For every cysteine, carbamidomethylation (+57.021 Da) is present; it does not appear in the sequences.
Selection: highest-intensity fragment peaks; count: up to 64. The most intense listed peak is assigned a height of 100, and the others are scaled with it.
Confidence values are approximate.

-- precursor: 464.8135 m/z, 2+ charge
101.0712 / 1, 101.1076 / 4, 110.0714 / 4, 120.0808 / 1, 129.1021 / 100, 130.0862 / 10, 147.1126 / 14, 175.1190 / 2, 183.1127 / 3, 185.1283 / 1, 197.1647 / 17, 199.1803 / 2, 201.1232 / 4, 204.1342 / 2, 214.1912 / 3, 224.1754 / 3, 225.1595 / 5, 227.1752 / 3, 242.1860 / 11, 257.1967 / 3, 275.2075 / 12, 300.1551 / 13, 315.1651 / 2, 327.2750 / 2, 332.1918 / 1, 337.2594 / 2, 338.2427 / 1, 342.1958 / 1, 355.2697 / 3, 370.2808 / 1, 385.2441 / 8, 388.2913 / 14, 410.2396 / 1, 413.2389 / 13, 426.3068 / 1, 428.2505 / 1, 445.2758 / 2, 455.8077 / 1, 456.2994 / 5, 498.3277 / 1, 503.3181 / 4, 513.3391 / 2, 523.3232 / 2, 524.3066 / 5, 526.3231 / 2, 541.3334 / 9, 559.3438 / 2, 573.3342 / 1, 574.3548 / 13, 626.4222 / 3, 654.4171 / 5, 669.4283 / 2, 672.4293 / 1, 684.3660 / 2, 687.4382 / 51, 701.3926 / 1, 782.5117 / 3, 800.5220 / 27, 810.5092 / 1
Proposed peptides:
1. KIIADIKK - low
2. KLLADLKK - low
The sequence fits with Ile and with Leu.
Ion assignments for the first candidate: 101.1076 a1, 129.1021 y1-H2O, 130.0862 y1-NH3, 147.1126 y1, 185.1283 int. IA, 199.1803 int. II-CO, 214.1912 a2, 224.1754 b2-H2O, 225.1595 b2-NH3, 227.1752 int. II, 242.1860 b2, 257.1967 y2-H2O, 275.2075 y2, 300.1551 int. IAD, 327.2750 a3, 337.2594 b3-H2O, 338.2427 b3-NH3, 355.2697 b3, 370.2808 y3-H2O, 388.2913 y3, 413.2389 int. IIAD, 426.3068 b4, 428.2505 int. ADIK, 455.8077 p-H2O++, 456.2994 p-NH3++, 503.3181 y4, 513.3391 a5, 523.3232 b5-H2O, 524.3066 b5-NH3, 541.3334 b5, 574.3548 y5, 626.4222 a6, 654.4171 b6, 669.4283 y6-H2O, 687.4382 y6, 782.5117 b7, 800.5220 y7

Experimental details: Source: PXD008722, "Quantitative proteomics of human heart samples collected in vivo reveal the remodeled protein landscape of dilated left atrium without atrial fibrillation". The sample originates from Homo sapiens. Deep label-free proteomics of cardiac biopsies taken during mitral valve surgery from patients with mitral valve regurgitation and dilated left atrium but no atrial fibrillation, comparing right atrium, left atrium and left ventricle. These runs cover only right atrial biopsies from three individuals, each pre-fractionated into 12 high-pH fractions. Recorded for this sample: material: right atrium biopsy; clinical group: mitral valve regurgitation; fraction: 10. Protein digestion was performed with trypsin. Acquired on Q Exactive with HCD.